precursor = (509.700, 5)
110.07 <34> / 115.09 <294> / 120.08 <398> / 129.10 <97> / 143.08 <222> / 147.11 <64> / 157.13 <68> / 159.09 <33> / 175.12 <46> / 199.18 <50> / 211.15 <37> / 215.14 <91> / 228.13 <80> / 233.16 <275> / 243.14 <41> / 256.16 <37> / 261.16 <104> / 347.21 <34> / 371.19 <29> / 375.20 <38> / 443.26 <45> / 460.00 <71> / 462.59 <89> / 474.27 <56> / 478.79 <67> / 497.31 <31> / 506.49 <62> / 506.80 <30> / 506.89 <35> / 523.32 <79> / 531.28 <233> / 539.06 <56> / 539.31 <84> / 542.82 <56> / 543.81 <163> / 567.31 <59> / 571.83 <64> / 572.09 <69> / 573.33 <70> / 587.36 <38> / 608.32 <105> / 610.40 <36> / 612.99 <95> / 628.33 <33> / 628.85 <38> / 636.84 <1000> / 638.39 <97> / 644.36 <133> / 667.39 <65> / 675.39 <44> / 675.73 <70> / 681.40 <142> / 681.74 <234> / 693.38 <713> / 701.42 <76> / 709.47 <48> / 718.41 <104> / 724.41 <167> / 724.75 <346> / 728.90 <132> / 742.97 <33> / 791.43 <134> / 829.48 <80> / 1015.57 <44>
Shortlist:
  FLIEEGQDKVLVKHLKHELLR (very strong, 99%)
Modifications: none | Elemental formula: C117H194N32O31 | Share of listed intensity explained: 41% | Protein: GreA/GreB family elongation factor (Amuc_0531, B2UNZ9) | Location: 316-336 | Observed mass: 2543.464 Da
Annotation: 110.07 is H immonium, 120.08 is F immonium, 175.12 is y1, 233.16 is a2, 261.16 is b2, 523.32 is y8^2, 587.36 is y9^2, 628.33 is b11-NH3^2, 636.84 is b11^2, 638.39 is y16^3, 667.39 is y5, 681.40 is y17^3, 681.74 is y17^3 isotope, 724.41 is y18^3, 724.75 is y18^3 isotope, 742.97 is y12^2
Another precursor seems to contribute: AALGEAWQKVANAAK [z=3] - 143.08 is b2, 147.11 is y1, 256.16 is b3, 474.27 is y5, 573.33 is y6, 701.42 is y7, 829.48 is y8, 1015.57 is y9

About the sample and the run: Sample source (organism): Akkermansia muciniphila ATCC BAA-835. Sample conditions: strain: MucT (ATCC BAA-835); material: cells; medium: basal medium; treatment: vehicle control; time: 21 h. Protease: trypsin. Acquired on Orbitrap Exploris 480 with HCD.